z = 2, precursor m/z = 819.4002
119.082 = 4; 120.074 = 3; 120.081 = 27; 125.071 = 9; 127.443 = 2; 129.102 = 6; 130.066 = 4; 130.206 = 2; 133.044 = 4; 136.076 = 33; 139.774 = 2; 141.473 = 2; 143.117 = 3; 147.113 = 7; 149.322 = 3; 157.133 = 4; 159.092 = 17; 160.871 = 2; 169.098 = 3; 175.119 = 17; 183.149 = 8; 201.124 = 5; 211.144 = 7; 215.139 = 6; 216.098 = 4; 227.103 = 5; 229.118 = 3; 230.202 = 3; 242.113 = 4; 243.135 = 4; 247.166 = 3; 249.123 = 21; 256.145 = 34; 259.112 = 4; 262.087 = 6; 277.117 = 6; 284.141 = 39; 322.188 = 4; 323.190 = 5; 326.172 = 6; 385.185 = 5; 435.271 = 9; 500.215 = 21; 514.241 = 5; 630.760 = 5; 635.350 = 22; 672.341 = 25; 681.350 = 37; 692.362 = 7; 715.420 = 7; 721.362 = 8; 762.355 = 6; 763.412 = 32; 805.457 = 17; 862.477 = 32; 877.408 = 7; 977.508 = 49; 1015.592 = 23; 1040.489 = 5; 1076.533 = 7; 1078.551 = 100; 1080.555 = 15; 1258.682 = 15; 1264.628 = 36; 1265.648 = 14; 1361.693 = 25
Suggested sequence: EFPWTDVQAEIFR, very strong, 99%
Formula: C77H108N18O22 | Calculated mass: 1636.7886 Da | Error: -1.7 ppm | Taxon: Homo sapiens | Measured neutral mass: 1636.786 Da | Stretches of unproven order: E1-F2, A9-E10
Ion assignments: 175.119 is y1 +R; 322.188 is y2 +F; 435.271 is y3 +I; 635.350 is y5 +AE; 763.412 is y6 +Q; 862.477 is y7 +V; 977.508 is y8 +D; 1078.551 is y9 +T; 1264.628 is y10 +W; 1361.693 is y11 +P; 681.350 is y11 2+; 277.117 is b2 +EF; 672.341 is y11-H2O 2+; 259.112 is b2-H2O; 249.123 is a2; 215.139 is internal-EI-CO; 243.135 is internal-EI; 256.145 is internal-PW-CO; 284.141 is internal-PW; 385.185 is internal-PWT; 500.215 is internal-PWTD; 120.081 is imm. F; 159.092 is imm. W

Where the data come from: Sample origin: Homo sapiens. Sample details: run type: fraction series; strain: Hep3B; material: cells; health: hepatocellular carcinoma; method: Q Exactive, data-dependent LC-MS/MS; fraction: fraction 11. Frag. method: HCD.